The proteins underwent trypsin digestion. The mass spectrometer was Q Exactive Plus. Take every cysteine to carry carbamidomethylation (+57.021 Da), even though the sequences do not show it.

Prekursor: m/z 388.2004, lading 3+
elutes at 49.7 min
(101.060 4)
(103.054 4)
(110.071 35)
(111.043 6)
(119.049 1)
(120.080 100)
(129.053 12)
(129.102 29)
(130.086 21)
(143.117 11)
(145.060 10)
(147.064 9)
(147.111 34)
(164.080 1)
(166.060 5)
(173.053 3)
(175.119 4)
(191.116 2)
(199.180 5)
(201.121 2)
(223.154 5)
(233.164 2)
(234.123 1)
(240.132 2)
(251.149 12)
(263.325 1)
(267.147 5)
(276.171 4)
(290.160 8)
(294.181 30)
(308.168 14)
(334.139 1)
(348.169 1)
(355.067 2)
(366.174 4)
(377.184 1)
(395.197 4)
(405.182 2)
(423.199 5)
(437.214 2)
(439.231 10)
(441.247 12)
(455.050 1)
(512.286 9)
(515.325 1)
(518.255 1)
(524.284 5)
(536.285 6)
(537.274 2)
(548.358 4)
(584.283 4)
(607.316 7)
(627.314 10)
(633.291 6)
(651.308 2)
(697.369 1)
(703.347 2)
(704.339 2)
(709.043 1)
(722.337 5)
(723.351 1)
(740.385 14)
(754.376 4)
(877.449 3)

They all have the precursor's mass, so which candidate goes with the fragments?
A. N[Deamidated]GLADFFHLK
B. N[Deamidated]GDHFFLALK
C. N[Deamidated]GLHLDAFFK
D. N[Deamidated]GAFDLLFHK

N[Deamidated]GLHLDAFFK, candidate C. b and y ions matched to peaks: 5 for A, 3 for B, 14 for C and 3 for D.

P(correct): 0.99
Fragment ions: imm F 120.080 | imm H 110.071 | y1 147.111 | y2 294.181 | y1-H2O 129.102 | y1-NH3 130.086 | y6 740.385 | int(LH) 251.149 | y3 441.247 | a2 145.060 | y5 627.314 | y7^2 439.231 | y4 512.286 | b5 536.285 | b6-H2O 633.291 | b7 722.337 | b4 423.199 | y9^2 524.284 | int(LH-CO) 223.154 | y2-H2O 276.171 | int(HLD) 366.174 | b2 173.053 | y7 877.449 | b4-H2O 405.182 | b6 651.308 | b7-H2O 704.339 | int(HLDA) 437.214 | int(DAF) 334.139